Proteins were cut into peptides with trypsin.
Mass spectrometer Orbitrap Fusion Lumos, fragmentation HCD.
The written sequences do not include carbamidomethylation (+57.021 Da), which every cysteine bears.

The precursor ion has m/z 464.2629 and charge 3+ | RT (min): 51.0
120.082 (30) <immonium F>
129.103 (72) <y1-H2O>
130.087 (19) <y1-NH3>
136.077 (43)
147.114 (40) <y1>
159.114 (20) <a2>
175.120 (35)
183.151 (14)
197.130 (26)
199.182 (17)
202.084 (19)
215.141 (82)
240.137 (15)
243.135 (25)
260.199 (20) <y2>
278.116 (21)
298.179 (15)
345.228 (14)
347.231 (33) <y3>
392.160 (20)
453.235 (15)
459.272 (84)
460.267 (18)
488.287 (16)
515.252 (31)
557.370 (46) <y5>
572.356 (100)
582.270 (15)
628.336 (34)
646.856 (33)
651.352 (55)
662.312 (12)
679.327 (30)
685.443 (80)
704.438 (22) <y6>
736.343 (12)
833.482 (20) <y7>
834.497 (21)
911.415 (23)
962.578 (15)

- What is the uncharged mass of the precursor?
  1389.767 Da [(m/z − 1.00728) × 3].

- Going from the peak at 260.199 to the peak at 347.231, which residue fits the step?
  Subtraction gives 87.032, which matches the residue mass of serine (S) (87.032).

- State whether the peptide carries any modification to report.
  None to report.

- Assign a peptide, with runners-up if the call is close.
  VSNEKEFPISLK, probability 99%
Another precursor seems to contribute: EIIINAVR (2+, m/z 464.29): y1 175.120, b2 243.135, y3 345.228, y4 459.272, y5 572.356, y6 685.443